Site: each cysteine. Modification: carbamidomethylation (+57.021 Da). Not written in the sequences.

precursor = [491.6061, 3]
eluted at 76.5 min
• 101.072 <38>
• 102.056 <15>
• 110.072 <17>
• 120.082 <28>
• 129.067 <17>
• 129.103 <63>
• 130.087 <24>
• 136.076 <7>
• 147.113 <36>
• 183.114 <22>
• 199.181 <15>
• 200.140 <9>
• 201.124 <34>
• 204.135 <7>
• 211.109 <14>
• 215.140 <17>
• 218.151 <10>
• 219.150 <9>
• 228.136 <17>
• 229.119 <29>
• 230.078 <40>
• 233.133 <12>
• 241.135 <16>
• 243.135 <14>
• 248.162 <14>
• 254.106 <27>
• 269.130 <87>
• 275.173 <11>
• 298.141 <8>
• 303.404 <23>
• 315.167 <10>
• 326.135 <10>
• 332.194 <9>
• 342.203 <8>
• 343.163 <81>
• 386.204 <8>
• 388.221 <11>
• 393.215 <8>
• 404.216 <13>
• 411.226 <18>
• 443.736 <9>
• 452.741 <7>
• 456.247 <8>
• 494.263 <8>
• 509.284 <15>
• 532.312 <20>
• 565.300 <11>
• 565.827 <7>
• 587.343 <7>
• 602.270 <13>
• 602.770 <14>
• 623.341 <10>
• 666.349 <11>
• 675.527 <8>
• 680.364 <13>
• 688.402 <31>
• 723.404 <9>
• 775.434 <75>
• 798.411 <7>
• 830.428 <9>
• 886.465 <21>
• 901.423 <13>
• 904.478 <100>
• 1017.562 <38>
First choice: INDLIESGVKEGAK
Conf.: 0.99
Other candidates: none in contention
Mass error: +5.6 ppm | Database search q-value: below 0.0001 | Observed mass: 1471.796 Da | Order not shown by the fragments: G8-V9
Peak identities:
• 101.072 <38> internal-GA-CO
• 102.056 <15> immonium E
• 110.072 <17> unknown
• 120.082 <28> unknown
• 129.067 <17> internal-GA
• 129.103 <63> y1-H2O
• 130.087 <24> y1-NH3
• 136.076 <7> unknown
• 147.113 <36> y1
• 183.114 <22> unknown
• 199.181 <15> unknown
• 200.140 <9> a2
• 201.124 <34> y2-NH3
• 204.135 <7> unknown
• 211.109 <14> b2-NH3
• 215.140 <17> internal-IE-CO
• 218.151 <10> y2
• 219.150 <9> unknown
• 228.136 <17> b2
• 229.119 <29> internal-DL
• 230.078 <40> internal-ND
• 233.133 <12> unknown
• 241.135 <16> unknown
• 243.135 <14> internal-IE
• 248.162 <14> unknown
• 254.106 <27> unknown
• 269.130 <87> unknown
• 275.173 <11> y3
• 298.141 <8> unknown
• 303.404 <23> unknown
• 315.167 <10> a3
• 326.135 <10> b3-NH3
• 332.194 <9> unknown
• 342.203 <8> internal-DLI
• 343.163 <81> b3
• 386.204 <8> y4-H2O
• 388.221 <11> y8^2+
• 393.215 <8> unknown
• 404.216 <13> y4
• 411.226 <18> unknown
• 443.736 <9> y9-H2O^2+
• 452.741 <7> y9^2+
• 456.247 <8> b4
• 494.263 <8> unknown
• 509.284 <15> y10^2+
• 532.312 <20> y5
• 565.300 <11> unknown
• 565.827 <7> y11^2+
• 587.343 <7> unknown
• 602.270 <13> unknown
• 602.770 <14> unknown
• 623.341 <10> y12^2+
• 666.349 <11> unknown
• 675.527 <8> unknown
• 680.364 <13> y13^2+
• 688.402 <31> y7
• 723.404 <9> unknown
• 775.434 <75> y8
• 798.411 <7> unknown
• 830.428 <9> unknown
• 886.465 <21> y9-H2O
• 901.423 <13> unknown
• 904.478 <100> y9
• 1017.562 <38> y10

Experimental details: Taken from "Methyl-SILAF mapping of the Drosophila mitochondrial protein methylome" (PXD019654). The sample comes from Drosophila melanogaster. Protease used: trypsin. The technique used to fragment the peptides was HCD.